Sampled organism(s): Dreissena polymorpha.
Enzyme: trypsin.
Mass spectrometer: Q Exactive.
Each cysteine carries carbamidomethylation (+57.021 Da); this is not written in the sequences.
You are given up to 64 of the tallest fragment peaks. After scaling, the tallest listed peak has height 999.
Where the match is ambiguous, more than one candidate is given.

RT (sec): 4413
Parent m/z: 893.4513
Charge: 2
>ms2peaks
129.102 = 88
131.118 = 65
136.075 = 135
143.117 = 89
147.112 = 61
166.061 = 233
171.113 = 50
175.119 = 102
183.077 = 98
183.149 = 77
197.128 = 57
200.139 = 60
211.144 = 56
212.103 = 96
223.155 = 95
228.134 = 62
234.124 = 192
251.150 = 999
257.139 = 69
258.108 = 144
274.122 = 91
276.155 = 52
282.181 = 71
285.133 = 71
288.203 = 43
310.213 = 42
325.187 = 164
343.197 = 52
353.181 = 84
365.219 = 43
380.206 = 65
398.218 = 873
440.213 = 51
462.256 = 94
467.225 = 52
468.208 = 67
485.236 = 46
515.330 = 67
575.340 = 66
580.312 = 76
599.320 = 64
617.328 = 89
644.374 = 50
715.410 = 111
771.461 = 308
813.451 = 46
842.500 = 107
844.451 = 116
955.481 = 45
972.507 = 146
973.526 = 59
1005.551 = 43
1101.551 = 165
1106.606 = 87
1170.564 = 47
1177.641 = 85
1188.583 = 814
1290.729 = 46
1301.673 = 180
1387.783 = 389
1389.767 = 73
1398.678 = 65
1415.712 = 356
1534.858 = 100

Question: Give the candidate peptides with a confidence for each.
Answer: EAGINISEQEAENLLR
How sure: confident, 99%

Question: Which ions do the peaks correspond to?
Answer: 175.119: y1, 288.203: y2, 515.330: y4, 644.374: y5, 715.410: y6, 844.451: y7, 972.507: y8, 1101.551: y9, 1188.583: y10, 1301.673: y11, 1415.712: y12, 258.108: b3, 485.236: b5, 955.481: y8-NH3, 1170.564: y10-H2O, 1398.678: y12-NH3, 183.077: b2-H2O, 353.181: b4-H2O, 467.225: b5-H2O, 468.208: b5-NH3, 580.312: b6-H2O
Likely also present: IHFPLATYAPVISVEK, 2+, precursor 893.00. Ions: 147.112: y1, 251.150: b2, 276.155: y2, 398.218: b3, 462.256: y4, 575.340: y5, 771.461: y7, 842.500: y8, 1106.606: y10, 1177.641: y11, 1290.729: y12, 1387.783: y13, 1534.858: y14